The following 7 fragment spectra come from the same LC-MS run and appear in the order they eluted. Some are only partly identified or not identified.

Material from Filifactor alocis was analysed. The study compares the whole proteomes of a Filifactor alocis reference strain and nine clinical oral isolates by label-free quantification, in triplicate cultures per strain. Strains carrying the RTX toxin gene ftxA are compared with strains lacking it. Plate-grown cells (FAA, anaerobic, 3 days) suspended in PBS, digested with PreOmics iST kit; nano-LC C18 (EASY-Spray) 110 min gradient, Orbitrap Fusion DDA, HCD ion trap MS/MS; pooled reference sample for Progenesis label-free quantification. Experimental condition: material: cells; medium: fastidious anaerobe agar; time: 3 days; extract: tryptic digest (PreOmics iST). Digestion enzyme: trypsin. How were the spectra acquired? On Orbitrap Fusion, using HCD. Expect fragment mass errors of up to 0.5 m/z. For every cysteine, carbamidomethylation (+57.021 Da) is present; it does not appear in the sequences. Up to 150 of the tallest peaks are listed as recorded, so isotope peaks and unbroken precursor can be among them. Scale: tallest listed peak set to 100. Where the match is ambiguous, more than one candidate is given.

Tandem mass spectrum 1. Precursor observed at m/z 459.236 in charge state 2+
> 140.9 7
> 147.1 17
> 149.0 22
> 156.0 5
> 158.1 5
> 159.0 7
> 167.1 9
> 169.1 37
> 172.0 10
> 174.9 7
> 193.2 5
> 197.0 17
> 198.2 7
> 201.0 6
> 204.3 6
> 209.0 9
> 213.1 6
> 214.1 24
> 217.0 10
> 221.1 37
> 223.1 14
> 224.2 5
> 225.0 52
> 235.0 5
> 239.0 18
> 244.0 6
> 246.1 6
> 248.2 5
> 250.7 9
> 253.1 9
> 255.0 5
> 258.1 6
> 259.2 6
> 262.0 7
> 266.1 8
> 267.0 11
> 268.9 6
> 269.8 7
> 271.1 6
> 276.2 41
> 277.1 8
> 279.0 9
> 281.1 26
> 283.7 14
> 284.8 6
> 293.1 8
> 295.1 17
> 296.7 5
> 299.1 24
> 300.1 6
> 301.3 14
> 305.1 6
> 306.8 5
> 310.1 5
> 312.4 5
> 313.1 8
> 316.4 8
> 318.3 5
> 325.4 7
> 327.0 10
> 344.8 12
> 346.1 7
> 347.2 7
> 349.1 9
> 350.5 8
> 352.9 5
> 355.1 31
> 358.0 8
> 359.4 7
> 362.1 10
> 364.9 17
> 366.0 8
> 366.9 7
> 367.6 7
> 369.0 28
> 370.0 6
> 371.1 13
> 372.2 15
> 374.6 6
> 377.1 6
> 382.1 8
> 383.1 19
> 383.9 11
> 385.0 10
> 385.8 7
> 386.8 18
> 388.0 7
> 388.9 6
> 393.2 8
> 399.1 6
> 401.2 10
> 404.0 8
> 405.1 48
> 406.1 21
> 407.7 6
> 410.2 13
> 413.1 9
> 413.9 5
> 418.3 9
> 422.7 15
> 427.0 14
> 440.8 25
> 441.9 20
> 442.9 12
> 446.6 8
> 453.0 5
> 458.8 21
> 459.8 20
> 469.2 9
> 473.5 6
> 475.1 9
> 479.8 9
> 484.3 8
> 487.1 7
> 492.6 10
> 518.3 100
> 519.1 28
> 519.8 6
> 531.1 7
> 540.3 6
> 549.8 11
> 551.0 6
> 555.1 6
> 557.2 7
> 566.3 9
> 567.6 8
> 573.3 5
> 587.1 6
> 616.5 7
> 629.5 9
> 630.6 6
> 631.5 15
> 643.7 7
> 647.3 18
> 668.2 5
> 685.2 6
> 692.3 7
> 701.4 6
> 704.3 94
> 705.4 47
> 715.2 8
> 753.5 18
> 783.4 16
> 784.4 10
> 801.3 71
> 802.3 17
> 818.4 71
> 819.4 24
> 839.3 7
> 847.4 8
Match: VNGEIETR
Estimated confidence: fairly high
Modifications: none | Monoisotopic mass: 916.4614 Da | Intensity explained: 28% | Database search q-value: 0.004 | Observed mass: 916.457 Da
Peak labels:
518.3	y4
704.3	y6
818.4	y7
405.1	y3
705.4	y6 M+1
276.2	y2
519.1	y4 M+1
819.4	y7 M+1
214.1	b2
383.1	b4-NH3
647.3	y5
197.0	b2-NH3
253.1	b3-H2O
382.1	b4-H2O
259.2	y2-NH3
258.1	y2-H2O
158.1	y1-NH3

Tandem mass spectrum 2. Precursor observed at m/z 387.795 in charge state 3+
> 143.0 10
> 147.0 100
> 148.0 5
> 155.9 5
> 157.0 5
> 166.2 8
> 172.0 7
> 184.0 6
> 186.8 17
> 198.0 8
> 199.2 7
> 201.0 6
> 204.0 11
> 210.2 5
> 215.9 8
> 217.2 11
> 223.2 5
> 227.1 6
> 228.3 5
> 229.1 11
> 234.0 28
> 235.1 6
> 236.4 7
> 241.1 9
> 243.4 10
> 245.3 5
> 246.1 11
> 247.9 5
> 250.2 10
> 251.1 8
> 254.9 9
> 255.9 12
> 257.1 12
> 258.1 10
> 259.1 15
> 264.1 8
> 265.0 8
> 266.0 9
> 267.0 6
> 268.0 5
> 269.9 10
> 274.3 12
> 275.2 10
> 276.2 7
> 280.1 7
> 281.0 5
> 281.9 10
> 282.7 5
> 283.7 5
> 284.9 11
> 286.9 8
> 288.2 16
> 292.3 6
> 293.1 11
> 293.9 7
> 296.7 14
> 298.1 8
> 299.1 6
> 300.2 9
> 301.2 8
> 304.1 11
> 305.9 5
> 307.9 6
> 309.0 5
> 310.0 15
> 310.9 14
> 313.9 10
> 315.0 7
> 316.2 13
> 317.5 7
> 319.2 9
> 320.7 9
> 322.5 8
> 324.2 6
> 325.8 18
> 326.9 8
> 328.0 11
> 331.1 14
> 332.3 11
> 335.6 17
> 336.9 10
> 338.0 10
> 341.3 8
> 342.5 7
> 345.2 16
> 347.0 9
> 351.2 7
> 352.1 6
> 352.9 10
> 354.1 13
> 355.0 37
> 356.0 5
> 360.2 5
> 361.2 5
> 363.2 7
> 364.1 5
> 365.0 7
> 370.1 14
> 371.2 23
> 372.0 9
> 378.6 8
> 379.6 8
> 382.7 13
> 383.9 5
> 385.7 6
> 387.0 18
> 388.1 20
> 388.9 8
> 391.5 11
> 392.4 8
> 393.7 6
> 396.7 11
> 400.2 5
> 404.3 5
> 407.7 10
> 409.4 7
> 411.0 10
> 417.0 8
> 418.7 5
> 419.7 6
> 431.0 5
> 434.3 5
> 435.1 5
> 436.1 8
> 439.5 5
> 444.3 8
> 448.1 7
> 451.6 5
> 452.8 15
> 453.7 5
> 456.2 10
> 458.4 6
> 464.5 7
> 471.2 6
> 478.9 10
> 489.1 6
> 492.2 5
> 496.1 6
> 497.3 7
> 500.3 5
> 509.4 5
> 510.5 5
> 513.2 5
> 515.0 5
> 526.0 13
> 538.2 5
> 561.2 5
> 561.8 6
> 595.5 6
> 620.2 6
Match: not identified
Observed mass: 1160.363 Da

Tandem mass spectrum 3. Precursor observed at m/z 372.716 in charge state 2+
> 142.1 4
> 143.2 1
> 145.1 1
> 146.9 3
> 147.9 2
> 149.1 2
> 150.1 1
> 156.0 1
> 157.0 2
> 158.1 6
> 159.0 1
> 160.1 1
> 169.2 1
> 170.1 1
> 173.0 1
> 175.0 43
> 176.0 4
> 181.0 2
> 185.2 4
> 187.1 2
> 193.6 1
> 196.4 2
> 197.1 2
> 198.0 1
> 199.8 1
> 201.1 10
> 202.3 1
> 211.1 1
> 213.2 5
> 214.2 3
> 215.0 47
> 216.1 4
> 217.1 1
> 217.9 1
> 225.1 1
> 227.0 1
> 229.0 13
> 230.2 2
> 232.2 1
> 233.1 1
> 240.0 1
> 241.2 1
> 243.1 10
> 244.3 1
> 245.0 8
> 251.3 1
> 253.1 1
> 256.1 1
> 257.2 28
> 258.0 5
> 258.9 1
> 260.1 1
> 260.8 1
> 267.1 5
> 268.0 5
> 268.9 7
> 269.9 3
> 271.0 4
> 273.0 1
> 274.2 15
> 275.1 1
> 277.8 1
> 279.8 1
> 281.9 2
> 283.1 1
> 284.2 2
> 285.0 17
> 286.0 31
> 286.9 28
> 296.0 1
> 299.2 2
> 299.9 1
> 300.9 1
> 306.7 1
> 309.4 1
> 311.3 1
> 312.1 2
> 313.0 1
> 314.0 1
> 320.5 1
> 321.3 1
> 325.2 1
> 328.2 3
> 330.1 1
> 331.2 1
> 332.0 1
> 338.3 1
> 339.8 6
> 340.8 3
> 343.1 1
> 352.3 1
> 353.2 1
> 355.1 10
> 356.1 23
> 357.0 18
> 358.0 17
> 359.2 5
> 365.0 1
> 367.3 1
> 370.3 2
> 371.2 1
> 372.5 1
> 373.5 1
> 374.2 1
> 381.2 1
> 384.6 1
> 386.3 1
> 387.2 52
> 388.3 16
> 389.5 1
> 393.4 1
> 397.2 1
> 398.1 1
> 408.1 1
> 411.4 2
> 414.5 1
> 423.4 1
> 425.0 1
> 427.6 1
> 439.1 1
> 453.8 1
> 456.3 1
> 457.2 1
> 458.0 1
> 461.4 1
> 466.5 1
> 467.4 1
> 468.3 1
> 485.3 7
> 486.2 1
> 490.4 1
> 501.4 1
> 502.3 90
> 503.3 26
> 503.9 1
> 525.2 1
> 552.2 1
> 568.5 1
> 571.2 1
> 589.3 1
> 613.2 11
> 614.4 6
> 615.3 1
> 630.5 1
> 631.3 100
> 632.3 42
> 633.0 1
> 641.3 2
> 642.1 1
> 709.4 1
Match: unknown
Observed mass: 743.417 Da

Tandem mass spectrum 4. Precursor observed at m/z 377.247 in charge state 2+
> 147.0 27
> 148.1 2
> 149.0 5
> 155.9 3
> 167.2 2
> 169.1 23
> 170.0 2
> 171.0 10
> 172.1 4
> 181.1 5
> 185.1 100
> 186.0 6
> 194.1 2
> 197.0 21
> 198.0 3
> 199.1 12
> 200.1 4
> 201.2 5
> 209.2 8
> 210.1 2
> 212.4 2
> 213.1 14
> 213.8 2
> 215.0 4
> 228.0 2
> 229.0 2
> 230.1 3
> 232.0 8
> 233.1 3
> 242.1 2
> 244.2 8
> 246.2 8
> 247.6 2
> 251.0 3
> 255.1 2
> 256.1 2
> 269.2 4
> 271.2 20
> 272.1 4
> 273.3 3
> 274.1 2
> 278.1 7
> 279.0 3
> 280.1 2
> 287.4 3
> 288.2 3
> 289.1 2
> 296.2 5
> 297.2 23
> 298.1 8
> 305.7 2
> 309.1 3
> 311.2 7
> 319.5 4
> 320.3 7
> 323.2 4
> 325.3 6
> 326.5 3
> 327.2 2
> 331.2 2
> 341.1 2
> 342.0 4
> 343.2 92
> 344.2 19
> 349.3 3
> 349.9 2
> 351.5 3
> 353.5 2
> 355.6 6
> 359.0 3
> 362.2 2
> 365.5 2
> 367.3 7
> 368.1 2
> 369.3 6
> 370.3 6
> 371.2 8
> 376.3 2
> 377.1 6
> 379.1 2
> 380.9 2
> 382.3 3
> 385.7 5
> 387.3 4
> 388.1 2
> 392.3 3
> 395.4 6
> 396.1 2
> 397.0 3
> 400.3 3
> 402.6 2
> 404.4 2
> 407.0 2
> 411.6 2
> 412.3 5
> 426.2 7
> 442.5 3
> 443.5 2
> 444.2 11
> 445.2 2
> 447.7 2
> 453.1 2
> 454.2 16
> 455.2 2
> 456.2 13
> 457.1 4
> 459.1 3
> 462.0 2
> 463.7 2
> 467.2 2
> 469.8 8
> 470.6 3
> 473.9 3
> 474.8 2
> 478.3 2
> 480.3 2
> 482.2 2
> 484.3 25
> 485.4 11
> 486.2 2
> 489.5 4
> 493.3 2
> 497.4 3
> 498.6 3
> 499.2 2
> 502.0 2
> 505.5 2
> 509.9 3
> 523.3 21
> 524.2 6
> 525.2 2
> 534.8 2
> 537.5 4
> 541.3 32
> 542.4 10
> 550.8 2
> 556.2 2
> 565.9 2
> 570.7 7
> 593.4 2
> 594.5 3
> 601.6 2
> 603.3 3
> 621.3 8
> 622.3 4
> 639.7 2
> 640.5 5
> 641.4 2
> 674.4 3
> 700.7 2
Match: LVPTPVK
Estimated confidence: fairly high
Modifications: none | Monoisotopic mass: 752.4796 Da | Intensity explained: 36% | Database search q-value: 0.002 | Observed mass: 752.479 Da
Peak labels:
185.1	a2
343.2	y3
541.3	y5
147.0	y1
523.3	y5-H2O
271.2	y5++
213.1	b2
444.2	y4
542.4	y5 M+1
246.2	y2
445.2	y4 M+1

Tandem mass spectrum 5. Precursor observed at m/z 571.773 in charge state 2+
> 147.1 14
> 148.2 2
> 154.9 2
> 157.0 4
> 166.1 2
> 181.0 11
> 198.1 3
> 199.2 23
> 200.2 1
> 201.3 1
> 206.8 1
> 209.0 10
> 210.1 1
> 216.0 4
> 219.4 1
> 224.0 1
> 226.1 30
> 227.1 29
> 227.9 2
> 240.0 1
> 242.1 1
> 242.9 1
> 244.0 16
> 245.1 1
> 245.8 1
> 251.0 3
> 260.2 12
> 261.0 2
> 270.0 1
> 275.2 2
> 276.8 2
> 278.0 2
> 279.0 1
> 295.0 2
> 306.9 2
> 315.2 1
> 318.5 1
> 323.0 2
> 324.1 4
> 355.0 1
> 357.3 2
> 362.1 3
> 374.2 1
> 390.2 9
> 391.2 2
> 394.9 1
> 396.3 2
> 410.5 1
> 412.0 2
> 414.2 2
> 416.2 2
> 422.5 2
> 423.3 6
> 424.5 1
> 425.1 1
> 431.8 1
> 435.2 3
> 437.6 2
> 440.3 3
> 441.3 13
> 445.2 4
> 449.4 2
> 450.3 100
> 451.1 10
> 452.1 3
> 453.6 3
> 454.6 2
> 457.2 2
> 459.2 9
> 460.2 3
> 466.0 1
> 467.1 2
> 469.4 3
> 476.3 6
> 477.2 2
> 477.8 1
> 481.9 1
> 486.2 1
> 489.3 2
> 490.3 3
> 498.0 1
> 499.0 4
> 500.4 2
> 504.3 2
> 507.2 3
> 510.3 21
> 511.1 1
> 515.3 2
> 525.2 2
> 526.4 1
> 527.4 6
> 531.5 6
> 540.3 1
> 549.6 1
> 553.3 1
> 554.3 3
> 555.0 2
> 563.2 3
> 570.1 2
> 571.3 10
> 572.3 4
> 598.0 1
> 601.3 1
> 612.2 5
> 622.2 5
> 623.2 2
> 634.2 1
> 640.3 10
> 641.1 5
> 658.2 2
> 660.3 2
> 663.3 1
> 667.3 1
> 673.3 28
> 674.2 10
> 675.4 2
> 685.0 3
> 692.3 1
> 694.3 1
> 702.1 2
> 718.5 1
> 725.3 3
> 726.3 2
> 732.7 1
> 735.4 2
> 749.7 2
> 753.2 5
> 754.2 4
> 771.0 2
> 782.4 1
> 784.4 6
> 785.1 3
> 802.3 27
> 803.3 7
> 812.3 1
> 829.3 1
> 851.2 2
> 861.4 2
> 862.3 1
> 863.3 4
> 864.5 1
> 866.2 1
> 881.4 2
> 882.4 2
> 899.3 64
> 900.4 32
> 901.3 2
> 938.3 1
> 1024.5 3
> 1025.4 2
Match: ENPEYSYIK
Estimated confidence: high
Modifications: none | Monoisotopic mass: 1141.5292 Da | Intensity explained: 53% | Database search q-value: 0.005 | Observed mass: 1141.531 Da
Peak labels:
450.3	y7++
899.3	y7
900.4	y7 M+1
226.1	b2-H2O
673.3	y5
802.3	y6
510.3	y4
244.0	b2
147.1	y1
441.3	y7-H2O++
260.2	y2
674.2	y5 M+1
803.3	y6 M+1
784.4	y6-H2O
423.3	y3
216.0	a2
324.1	b3-NH3
507.2	y8++
882.4	y7-NH3
323.0	b3-H2O
702.1	b6-H2O
424.5	y3 M+1
511.1	y4 M+1

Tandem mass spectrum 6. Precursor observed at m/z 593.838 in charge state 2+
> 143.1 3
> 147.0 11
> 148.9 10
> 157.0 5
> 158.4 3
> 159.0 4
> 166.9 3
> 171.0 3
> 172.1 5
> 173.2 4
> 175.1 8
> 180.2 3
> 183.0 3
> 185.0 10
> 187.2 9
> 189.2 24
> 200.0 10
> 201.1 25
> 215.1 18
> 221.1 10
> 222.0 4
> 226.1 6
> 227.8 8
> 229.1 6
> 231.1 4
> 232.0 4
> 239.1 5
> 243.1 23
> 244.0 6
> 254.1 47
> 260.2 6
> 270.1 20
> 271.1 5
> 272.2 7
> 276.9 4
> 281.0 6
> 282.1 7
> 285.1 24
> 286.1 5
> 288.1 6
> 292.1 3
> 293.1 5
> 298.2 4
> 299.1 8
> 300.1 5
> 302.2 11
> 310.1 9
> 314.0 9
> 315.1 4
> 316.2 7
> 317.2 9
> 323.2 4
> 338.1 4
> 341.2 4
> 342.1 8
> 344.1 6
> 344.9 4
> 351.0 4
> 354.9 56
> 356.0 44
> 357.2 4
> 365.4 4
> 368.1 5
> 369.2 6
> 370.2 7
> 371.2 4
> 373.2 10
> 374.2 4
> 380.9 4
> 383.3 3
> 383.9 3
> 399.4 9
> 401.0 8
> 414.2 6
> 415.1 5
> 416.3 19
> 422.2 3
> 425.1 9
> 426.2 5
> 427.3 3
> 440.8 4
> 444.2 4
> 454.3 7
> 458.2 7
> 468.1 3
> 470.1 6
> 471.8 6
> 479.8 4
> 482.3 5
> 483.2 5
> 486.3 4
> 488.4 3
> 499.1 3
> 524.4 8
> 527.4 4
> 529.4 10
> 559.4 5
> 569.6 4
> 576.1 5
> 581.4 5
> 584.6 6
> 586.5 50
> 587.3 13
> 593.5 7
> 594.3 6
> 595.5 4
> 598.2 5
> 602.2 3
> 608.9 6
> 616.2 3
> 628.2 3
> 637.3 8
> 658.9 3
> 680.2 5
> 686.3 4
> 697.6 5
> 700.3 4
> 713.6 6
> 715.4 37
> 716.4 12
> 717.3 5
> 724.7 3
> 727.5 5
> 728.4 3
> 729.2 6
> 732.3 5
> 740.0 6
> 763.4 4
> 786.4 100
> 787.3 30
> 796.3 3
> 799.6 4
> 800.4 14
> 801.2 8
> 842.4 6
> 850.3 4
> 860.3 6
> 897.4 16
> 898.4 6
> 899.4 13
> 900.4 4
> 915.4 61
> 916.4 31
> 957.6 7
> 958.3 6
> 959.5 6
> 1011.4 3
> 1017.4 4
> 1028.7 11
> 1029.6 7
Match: no confident match
Observed mass: 1185.661 Da

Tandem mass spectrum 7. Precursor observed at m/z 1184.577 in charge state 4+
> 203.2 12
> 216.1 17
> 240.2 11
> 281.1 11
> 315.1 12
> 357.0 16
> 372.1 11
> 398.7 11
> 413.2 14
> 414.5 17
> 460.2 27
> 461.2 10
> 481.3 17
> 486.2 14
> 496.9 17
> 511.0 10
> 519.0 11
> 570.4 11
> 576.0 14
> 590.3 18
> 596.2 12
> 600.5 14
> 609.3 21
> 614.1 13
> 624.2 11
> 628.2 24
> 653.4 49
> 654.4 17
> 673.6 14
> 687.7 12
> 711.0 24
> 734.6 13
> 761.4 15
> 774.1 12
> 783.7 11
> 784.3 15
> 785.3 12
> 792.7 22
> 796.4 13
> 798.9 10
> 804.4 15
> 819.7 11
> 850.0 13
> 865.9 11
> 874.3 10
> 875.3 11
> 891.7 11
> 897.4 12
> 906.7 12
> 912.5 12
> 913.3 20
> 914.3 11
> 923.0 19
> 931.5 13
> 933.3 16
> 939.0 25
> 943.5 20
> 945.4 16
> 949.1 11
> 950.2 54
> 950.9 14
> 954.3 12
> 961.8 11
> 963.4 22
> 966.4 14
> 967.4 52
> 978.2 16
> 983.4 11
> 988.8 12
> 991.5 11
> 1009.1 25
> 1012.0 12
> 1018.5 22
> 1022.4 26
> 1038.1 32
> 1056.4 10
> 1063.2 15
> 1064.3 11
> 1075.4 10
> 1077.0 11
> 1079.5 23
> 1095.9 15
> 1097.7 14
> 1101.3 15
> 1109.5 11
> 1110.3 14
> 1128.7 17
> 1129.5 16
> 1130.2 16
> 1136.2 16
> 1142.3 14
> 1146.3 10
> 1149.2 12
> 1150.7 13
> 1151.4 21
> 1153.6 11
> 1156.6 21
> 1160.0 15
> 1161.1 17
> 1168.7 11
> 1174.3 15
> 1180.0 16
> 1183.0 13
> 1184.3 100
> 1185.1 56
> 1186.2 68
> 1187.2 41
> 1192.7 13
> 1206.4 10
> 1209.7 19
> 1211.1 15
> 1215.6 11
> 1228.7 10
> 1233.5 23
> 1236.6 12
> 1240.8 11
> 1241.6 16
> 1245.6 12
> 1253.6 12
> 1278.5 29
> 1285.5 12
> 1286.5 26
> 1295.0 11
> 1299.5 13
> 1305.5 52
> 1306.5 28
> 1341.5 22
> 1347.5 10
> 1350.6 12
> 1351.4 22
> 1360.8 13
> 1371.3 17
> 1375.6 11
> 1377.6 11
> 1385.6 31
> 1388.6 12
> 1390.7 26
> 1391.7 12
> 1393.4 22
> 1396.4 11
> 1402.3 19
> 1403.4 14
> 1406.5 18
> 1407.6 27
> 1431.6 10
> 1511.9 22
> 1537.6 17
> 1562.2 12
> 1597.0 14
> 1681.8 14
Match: unassigned
Observed mass: 4734.279 Da